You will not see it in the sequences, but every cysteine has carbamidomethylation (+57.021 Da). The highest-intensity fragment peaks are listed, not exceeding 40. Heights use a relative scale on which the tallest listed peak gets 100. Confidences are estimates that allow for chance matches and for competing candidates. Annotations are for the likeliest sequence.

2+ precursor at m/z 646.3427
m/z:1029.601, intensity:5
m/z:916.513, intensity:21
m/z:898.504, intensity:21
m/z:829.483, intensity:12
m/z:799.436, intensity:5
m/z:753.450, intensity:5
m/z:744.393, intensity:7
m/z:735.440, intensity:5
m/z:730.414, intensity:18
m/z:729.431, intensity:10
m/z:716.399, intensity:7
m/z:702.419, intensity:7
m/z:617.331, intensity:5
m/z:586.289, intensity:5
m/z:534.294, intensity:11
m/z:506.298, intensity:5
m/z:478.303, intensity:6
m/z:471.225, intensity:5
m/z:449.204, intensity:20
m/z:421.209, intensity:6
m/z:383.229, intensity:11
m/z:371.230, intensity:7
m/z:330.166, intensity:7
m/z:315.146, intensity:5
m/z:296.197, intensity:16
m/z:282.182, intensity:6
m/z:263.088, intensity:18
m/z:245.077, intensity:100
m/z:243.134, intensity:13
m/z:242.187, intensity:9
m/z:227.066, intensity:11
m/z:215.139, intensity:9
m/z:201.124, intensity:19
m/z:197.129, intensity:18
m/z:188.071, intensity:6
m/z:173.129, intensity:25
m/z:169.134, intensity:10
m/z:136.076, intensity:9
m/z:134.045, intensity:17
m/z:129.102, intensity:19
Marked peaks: 134.045 -> y1, 136.076 -> imm Y, 169.134 -> int PV-CO, 173.129 -> int SI-CO, 197.129 -> int PV, 201.124 -> int SI, 215.139 -> int IE-CO, 242.187 -> b2, 243.134 -> int IE, 245.077 -> y2-H2O, 263.088 -> y2, 296.197 -> int PVV, 330.166 -> int SIE, 371.230 -> b3, 383.229 -> int PVVS, 421.209 -> int KEY, 506.298 -> b9-H2O²⁺, 534.294 -> b4, 702.419 -> a6, 730.414 -> b6, 829.483 -> b7, 898.504 -> b8-H2O, 916.513 -> b8, 1029.601 -> b9
Likeliest peptide: IKEYPVVSIED (99%)
Elemental formula: C59H94N12O20 | Calculated monoisotopic mass: 1290.6707 Da | Intensity explained: 76% | Protein's organism: Caenorhabditis elegans | Neutral mass: 1290.671 Da | Specificity: one end was not made by the enzyme | Residues whose order the peaks leave open: I1-K2, P5-V6

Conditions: The material is from Caenorhabditis elegans. Sample conditions: strain: syp-4::ha(ie29); gfp::cosa-1(meIs8); genotype: HA-tagged SYP-4, GFP-tagged COSA-1; material: meiotic nuclei from germline; time: young adult (48 hours after L1); medium: peptone-enriched nematode growth medium with E. coli OP50; treatment: bait: anti-HA antibody (SYP-4::HA); extract: anti-HA immunoprecipitation, in-gel digestion. Enzymatic digestion was performed using chymotrypsin.